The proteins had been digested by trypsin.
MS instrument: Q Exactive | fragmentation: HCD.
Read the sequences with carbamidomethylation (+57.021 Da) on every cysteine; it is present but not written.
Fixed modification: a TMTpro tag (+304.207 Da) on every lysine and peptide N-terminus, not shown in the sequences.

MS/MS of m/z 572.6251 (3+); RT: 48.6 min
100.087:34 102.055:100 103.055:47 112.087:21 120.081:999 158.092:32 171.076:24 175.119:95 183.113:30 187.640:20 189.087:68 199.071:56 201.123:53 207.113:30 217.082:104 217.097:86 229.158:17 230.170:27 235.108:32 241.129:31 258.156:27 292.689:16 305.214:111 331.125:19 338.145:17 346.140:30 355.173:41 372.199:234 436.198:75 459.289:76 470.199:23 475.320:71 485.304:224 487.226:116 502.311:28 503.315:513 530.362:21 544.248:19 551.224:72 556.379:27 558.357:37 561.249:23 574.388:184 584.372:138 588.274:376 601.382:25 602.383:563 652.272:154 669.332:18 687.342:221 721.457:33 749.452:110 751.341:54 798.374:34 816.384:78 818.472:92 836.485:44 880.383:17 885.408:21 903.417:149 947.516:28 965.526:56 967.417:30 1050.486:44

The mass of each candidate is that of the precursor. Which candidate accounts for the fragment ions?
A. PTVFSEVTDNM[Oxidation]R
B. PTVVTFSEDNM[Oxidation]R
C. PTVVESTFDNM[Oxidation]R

Answer: A (PTVFSEVTDNM[Oxidation]R).

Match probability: 0.99
Peak annotations: 102.055 imm E; 112.087 imm R-17; 120.081 imm F; 158.092 y1-17; 175.119 y1; 183.113 int TV-18; 189.087 int SE-28; 199.071 int SE-18; 201.123 int TV; 207.113 int FS-28; 217.082 int SE; 217.097 int FS-18; 235.108 int FS; 258.156 y2-64; 305.214 whole tag; 331.125 int TDN; 372.199 y3-64; 436.198 y3; 475.320 a2; 485.304 b2-18; 487.226 y4-64; 503.315 b2; 551.224 y4; 574.388 a3; 584.372 b3-18; 588.274 y5-64; 602.383 b3; 652.272 y5; 687.342 y6-64; 721.457 a4; 749.452 b4; 751.341 y6; 816.384 y7-64; 818.472 b5-18; 836.485 b5; 880.383 y7; 903.417 y8-64; 947.516 b6-18; 965.526 b6; 967.417 y8; 1050.486 y9-64